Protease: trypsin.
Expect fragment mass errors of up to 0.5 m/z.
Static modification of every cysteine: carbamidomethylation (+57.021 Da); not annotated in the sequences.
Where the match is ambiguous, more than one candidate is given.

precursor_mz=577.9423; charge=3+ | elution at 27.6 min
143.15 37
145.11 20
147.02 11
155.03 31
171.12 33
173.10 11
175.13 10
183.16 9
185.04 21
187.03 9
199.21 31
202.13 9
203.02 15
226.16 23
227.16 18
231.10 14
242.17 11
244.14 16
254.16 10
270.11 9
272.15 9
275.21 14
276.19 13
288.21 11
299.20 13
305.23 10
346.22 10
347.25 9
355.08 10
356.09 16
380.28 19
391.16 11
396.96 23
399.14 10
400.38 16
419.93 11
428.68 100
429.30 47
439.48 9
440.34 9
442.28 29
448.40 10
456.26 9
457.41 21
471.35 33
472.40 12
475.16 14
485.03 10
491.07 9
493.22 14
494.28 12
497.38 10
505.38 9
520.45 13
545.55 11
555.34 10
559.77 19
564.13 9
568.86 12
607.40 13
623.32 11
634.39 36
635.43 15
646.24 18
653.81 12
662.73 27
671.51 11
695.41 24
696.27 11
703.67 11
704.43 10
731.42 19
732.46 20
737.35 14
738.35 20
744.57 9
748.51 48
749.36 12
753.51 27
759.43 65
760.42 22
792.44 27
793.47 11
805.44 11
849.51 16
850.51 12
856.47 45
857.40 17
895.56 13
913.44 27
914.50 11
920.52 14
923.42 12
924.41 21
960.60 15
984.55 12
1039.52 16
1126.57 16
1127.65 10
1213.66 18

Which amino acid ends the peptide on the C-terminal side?
Lysine, symbol K.

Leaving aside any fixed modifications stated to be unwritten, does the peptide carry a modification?
Yes, it bears oxidation on M4.

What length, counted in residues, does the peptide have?
A total of 16 residues.

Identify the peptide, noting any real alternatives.
ATAM[+15.9949]QSSGSFNYARPK (confidence 0.99)

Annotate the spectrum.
{"147.02": "y1 +K", "400.38": "y3 +RP", "471.35": "y4 +A", "634.39": "y5 +Y", "748.51": "y6 +N", "895.56": "y7 +F", "1039.52": "y9 +GS", "520.45": "y9^2", "1126.57": "y10 +S", "564.13": "y10^2", "1213.66": "y11 +S", "607.40": "y11^2", "671.51": "y12^2 +Q", "173.10": "b2 +AT", "391.16": "b4 +AM[+15.9949]", "984.55": "b10", "155.03": "b2-18", "145.11": "a2", "226.16": "b3-18 or y2-18", "244.14": "y2 or b3", "472.40": "y4 M+1", "635.43": "y5 M+1", "749.36": "y6 M+1", "1127.65": "y10 M+1"}

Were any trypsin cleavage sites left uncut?
The peptide contains none.

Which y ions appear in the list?
y1, y3, y4, y5, y6, y7, y9, y10, y11 and y12.